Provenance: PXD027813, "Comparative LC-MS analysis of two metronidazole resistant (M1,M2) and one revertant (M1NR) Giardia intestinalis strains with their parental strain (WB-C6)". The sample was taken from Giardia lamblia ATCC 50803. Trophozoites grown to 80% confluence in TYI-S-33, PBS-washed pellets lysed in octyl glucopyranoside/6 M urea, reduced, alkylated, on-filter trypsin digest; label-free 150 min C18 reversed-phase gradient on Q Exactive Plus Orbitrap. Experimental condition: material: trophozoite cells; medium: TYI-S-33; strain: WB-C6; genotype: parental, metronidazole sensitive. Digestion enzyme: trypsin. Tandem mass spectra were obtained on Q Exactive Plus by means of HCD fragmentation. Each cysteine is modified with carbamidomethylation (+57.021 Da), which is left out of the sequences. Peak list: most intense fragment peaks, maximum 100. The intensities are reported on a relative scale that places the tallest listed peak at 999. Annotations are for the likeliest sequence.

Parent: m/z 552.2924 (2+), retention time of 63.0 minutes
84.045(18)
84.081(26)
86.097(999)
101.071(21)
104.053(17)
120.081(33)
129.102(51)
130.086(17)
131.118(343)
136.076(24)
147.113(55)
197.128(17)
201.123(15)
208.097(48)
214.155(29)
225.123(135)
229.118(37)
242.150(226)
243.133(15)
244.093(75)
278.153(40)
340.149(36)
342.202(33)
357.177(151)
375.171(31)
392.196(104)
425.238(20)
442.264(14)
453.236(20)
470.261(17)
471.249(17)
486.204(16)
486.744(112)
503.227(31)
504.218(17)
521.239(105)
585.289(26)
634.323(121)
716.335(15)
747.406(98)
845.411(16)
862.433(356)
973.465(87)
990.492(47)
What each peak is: E-H2O immonium 84.045, K-NH3 immonium 84.081, L/I immonium 86.097, Q immonium 101.071, M immonium 104.053, y1-H2O 129.102, y1-NH3 130.086, y1 147.113, int DL-CO 201.123, a2 214.155, b2-NH3 225.123, int DL 229.118, b2 242.150, int LE 243.133, int QD 244.093, y2 278.153, b3-NH3 340.149, int DLL 342.202, b3 357.177, y3-NH3 375.171, y3 392.196, a4 442.264, b4-NH3 453.236, b4 470.261, y8-H2O++ 486.744, y4-H2O 503.227, y4 521.239, y5 634.323, y6 747.406, y7-NH3 845.411, y7 862.433, y8-NH3 973.465, y8 990.492
Possible sequences:
- LQDLLENMK: almost certain, 99%
Calculated monoisotopic mass: 1102.5692 Da
Precursor mass error: +0.9 ppm
Bonds covered: 8 of 8
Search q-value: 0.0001
Source protein: Coiled-coil protein (GL50803_00113677, A0A644F1V6)
Protein's organism: Giardia intestinalis